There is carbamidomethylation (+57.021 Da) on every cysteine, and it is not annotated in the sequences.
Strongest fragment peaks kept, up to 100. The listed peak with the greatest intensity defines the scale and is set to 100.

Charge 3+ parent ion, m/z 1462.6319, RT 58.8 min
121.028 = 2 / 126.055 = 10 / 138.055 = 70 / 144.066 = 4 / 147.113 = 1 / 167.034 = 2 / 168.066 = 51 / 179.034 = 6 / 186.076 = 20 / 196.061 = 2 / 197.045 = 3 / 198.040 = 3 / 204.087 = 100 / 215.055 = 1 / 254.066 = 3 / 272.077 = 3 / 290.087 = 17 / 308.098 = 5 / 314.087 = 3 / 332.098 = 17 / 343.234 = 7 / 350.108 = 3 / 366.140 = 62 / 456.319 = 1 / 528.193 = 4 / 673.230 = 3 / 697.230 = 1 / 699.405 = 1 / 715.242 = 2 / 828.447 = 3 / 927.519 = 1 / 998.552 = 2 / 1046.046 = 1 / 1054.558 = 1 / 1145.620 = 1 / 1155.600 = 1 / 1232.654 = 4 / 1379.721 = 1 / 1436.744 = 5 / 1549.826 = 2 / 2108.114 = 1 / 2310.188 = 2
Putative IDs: unassigned
Observed mass: 4384.874 Da

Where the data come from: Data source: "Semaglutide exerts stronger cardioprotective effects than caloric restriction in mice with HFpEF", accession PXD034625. This one is from Mus musculus. The sample was digested using trypsin. Precursor fragmentation: HCD.